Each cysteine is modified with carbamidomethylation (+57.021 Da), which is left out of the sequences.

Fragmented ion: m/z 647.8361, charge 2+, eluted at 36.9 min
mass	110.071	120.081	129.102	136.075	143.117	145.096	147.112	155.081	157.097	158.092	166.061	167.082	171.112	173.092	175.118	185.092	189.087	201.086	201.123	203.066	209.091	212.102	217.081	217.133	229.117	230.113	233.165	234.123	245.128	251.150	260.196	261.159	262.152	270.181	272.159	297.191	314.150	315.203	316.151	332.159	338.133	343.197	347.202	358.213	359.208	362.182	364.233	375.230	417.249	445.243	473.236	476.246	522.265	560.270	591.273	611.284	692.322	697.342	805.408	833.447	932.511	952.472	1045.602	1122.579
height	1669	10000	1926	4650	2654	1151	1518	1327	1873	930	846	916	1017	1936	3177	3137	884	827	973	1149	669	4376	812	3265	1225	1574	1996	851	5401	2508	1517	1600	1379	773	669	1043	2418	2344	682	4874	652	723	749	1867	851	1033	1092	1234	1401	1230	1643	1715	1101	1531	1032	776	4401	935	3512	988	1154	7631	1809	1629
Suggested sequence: ATGIFLTDETAR
ID confidence: 50%
Other possibilities: ATGLFLTDETAR 50%
Mass alone cannot separate the I and L versions.
Measured neutral mass: 1293.658 Da
Annotated peaks for the leading candidate: F immonium 120.081 | y8 952.472 | y6 692.322 | b3-H2O 212.102 | y7 805.408 | y1 175.118 | a4 315.203 | b2 173.092 | y4 476.246 | y10 1122.579 | b3 230.113 | b2-H2O 155.081 | a2 145.096 | y5 591.273 | y1-NH3 158.092 | y3 347.202 | b4 343.197 | int(TGI) 272.159

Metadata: Protease used: trypsin. Data were collected with HCD fragmentation on Q Exactive.